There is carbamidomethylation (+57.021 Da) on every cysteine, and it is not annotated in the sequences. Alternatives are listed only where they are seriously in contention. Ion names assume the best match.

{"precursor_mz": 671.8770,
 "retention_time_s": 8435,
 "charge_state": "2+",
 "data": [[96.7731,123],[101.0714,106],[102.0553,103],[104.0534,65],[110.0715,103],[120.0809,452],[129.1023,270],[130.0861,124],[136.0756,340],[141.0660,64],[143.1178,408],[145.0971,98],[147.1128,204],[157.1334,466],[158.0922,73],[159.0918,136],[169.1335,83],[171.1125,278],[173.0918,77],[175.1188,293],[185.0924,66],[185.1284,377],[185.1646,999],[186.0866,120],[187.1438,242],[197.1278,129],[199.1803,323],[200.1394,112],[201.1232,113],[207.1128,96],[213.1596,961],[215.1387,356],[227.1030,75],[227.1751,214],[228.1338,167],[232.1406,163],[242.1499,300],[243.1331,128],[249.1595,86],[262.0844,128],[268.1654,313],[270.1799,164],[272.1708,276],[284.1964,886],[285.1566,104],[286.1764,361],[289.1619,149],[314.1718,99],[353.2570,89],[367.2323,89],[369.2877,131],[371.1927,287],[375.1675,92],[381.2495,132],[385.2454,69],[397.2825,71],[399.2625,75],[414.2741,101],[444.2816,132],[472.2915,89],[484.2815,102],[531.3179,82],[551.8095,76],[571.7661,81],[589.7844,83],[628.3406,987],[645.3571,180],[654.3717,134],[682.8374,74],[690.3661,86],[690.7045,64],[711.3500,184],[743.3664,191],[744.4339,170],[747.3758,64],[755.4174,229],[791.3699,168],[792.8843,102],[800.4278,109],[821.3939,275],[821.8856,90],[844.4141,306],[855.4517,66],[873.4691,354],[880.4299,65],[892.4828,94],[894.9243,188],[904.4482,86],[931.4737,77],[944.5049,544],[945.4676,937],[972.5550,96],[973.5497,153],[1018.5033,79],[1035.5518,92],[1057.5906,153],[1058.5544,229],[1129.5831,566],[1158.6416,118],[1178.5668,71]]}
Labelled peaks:
147.1128 → y1 +K
444.2816 → y4 +PSL
531.3179 → y5 +S
645.3571 → y6 +N
873.4691 → y8 +EV
944.5049 → y9 +A
1057.5906 → y10 +L
1158.6416 → y11 +T
185.1284 → b2 +AL
286.1764 → b3 +T
399.2625 → b4 +L
129.1023 → y1-H2O
130.0861 → y1-NH3
855.4517 → y8-H2O
268.1654 → b3-H2O
381.2495 → b4-H2O
157.1334 → a2
314.1718 → int. LAE
102.0553 → imm(E)
Plausible peptides:
  ALTLAEVNSPSLK	fairly confident, 90%
Chemical formula: C59H103N15O20
Theoretical neutral mass: 1341.7504 Da
Intensity explained: 20%
Bonds covered: 8 of 12

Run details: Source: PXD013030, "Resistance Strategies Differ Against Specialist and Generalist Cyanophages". Sample conditions: organism: Synechococcus; treatment: cyanophage infection. Digestion: trypsin. Spectra were acquired by HCD fragmentation; the instrument was Q Exactive.